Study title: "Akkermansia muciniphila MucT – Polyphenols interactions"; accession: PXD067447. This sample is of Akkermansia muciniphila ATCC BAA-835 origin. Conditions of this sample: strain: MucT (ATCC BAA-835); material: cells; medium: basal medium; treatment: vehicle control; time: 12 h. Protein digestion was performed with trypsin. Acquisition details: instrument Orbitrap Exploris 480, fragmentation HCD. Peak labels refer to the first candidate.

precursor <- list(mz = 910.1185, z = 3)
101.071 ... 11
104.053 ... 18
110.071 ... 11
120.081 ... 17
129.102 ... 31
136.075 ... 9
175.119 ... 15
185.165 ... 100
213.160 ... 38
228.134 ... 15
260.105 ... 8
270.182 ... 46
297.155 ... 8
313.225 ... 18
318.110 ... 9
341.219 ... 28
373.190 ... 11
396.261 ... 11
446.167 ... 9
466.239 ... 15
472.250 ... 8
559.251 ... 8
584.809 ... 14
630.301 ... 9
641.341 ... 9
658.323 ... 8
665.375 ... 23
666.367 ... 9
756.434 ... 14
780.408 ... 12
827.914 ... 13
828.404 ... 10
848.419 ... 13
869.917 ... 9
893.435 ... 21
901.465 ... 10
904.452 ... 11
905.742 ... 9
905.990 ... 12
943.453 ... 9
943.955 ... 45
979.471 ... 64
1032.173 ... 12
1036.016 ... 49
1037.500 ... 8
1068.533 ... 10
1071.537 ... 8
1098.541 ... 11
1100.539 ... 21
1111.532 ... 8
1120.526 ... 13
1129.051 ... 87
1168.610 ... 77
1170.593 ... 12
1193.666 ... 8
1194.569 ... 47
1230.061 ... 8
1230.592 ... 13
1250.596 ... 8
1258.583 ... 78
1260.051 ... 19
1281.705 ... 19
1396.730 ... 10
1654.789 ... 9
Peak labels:
175.119: y1+ +R
466.239: y4+ +GYA
665.375: y6+ +AK
780.408: y7+ +D
943.453: y8+ +Y
1071.537: y9+ +K
1168.610: y10+ +P
584.809: y10++
1281.705: y11+ +L
641.341: y11++
1396.730: y12+ +D
1654.789: y14+ +EE
827.914: y14++
943.955: y16++ +TM
979.471: y17++ +A
1036.016: y18++ +L
1100.539: y19++ +E
1129.051: y20++ +G
1194.569: y21++ +M
1230.061: y22++ +A
1258.583: y23++ +G
213.160: b2+ +LV
270.182: b3+ +G
341.219: b4+ +A
472.250: b5+ +M
658.323: b7+ +GE
893.435: b17++
1120.526: y20-NH3++
185.165: a2+
313.225: a4+
904.452: p-NH3+++
228.134: int(VGA)
260.105: int(GAM)
318.110: int(MGE)
104.053: imm(M)
136.075: imm(Y)
Plausible peptides:
* LVGAMGELATMEEDLPKYDAKGYAR | confident
Intensity explained: 75%; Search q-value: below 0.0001; Measured neutral mass: 2727.334 Da; Order taken from the database: L1-V2, T10-M11, A20-K21, G22-A24